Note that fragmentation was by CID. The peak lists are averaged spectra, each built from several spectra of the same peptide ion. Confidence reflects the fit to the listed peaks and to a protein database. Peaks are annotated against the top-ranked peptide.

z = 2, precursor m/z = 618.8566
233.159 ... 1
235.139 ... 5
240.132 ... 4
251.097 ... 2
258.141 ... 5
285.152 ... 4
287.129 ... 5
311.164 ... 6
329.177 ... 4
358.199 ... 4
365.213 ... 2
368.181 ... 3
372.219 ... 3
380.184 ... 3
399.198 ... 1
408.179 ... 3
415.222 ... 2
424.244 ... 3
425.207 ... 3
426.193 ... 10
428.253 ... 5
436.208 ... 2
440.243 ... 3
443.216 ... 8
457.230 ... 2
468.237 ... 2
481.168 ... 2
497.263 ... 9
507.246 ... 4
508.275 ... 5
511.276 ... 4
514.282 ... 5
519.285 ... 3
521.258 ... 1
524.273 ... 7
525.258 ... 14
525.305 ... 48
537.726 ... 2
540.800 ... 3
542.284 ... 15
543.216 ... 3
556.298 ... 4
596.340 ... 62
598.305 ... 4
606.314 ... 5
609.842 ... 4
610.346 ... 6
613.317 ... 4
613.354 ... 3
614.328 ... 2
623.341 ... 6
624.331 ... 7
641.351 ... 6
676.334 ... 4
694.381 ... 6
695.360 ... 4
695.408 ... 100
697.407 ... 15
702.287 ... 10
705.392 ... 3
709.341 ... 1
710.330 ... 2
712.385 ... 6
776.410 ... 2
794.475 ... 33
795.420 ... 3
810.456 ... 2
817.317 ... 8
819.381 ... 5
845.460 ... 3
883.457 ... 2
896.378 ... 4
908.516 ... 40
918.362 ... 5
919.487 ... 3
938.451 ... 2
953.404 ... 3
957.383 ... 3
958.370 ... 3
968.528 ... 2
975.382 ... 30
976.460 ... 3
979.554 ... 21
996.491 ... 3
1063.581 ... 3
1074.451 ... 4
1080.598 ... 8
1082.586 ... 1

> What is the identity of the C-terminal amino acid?
It is arginine (R).

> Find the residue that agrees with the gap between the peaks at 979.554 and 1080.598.
The interval measures 101.044 and matches threonine (T), residue mass 101.048.

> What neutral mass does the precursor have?
(m/z − 1.00728) × 2 = 1235.699 Da.

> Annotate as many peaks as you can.
m/z 240.132: b3-H2O
m/z 258.141: b3
m/z 285.152: int(ANV)
m/z 287.129: int(TAN)
m/z 311.164: b4-H2O
m/z 329.177: b4
m/z 415.222: a5
m/z 425.207: b5-H2O
m/z 426.193: b5-NH3
m/z 428.253: y4
m/z 443.216: b5
m/z 508.275: y5-NH3
m/z 514.282: a6
m/z 524.273: b6-H2O
m/z 525.258: b6-NH3
m/z 525.305: y5
m/z 540.800: y11++
m/z 542.284: b6
m/z 596.340: y6
m/z 609.842: precursor-H2O++
m/z 610.346: precursor-H2O++ M+1
m/z 613.354: a7
m/z 623.341: b7-H2O
m/z 641.351: b7
m/z 694.381: b8-H2O
m/z 695.360: b8-NH3
m/z 695.408: y7
m/z 712.385: b8
m/z 794.475: y8
m/z 908.516: y9
m/z 979.554: y10
m/z 1063.581: y11-NH3
m/z 1080.598: y11

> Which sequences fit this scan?
GVTANVVAPGPVR
ID confidence: confident

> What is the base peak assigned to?
It is y7 at m/z 695.408: the last 7 residues (VAPGPVR), charge 1+.